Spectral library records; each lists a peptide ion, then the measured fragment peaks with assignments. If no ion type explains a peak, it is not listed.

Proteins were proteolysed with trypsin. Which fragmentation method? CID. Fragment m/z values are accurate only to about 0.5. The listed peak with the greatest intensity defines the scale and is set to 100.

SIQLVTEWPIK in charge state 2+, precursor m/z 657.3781
329.05 22 b(3)
357.15 65 y(3)
358.03 17 y(3)+i
442.08 25 b(4)
523.12 14 b(5)-H2O
541.16 67 b(5)
542.12 21 b(5)+i
543.11 89 y(4)
557.26 100 y(9)²⁺
624.16 13 b(6)-H2O
642.12 26 b(6)
648.37 23 parent-H2O²⁺
672.08 38 y(5)
673.16 14 y(5)+i
753.15 32 b(7)-H2O
771.17 33 b(7)
772.12 15 b(7)+i
773.13 96 y(6)
774.13 54 y(6)+i
872.17 38 y(7)
873.21 22 y(7)+i
957.26 48 b(8)
958.26 28 b(8)+i
985.19 18 y(8)
1113.23 14 y(9)
1167.25 26 b(10)
1168.29 18 b(10)+i
How sure: 99%